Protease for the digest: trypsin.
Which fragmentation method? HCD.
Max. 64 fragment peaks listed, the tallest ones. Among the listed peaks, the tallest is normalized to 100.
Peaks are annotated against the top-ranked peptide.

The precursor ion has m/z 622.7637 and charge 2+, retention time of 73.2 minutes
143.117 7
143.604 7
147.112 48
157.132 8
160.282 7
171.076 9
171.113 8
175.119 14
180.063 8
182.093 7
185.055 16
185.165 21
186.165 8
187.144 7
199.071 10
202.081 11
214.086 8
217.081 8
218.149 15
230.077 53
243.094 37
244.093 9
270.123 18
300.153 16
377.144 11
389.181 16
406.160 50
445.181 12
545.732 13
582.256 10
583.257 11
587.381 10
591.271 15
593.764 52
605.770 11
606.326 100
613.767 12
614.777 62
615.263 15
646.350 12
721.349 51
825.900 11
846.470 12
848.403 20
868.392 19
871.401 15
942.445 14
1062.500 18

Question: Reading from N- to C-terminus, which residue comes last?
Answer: Residue: lysine (K).

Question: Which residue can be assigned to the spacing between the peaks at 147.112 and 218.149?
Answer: The separation is 71.037, consistent with alanine (A) at residue mass 71.037.

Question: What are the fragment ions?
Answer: {"147.112": "y1 +K", "218.149": "y2 +A", "606.326": "y5 +PYQ", "721.349": "y6 +D", "868.392": "y7 +M[Oxidation]", "230.077": "b2 +DN", "377.144": "b3 +F", "202.081": "a2", "389.181": "internal PYQ"}

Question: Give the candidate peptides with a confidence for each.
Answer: DNFM[Oxidation]DPYQAK (secure, 99%)

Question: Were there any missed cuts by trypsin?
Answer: There are none.

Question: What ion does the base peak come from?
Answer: The signal at m/z 606.326 corresponds to y5, namely the last 5 residues (PYQAK), charge 1+.